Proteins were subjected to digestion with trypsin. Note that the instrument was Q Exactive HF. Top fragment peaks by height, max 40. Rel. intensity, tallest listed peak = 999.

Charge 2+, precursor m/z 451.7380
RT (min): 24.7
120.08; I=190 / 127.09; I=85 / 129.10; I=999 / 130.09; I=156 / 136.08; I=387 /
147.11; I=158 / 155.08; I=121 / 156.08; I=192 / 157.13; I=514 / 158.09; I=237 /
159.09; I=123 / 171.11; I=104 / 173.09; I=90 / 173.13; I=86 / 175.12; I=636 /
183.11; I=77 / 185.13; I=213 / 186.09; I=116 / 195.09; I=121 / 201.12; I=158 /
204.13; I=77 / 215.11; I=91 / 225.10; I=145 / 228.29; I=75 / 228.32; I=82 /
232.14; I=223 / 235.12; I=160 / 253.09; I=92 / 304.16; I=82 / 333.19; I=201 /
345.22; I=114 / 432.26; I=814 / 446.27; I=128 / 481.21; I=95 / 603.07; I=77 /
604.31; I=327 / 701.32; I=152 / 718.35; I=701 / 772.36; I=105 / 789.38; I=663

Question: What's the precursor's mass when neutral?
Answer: Applying (m/z − 1.00728) × 2 yields 901.461 Da.

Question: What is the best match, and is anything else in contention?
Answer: IANGDSLGR (prob. 99%)

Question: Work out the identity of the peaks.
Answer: 157.13: a2+ | 158.09: y1-NH3+ | 171.11: int LG | 173.13: int SL-CO | 175.12: y1+ | 183.11: int SL-H2O | 185.13: b2+ | 186.09: int AN | 201.12: int SL | 215.11: y2-NH3+ | 232.14: y2+ | 345.22: y3+ | 432.26: y4+ | 604.31: y6+ | 701.32: y7-NH3+ | 718.35: y7+ | 772.36: y8-NH3+ | 789.38: y8+

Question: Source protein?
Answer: Inosine-5'-monophosphate dehydrogenase (Aud_000478, A0A8H3S355, Aspergillus udagawae), residues 3 to 11 (other genes whose proteins hold it: 3).

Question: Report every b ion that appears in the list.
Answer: b2.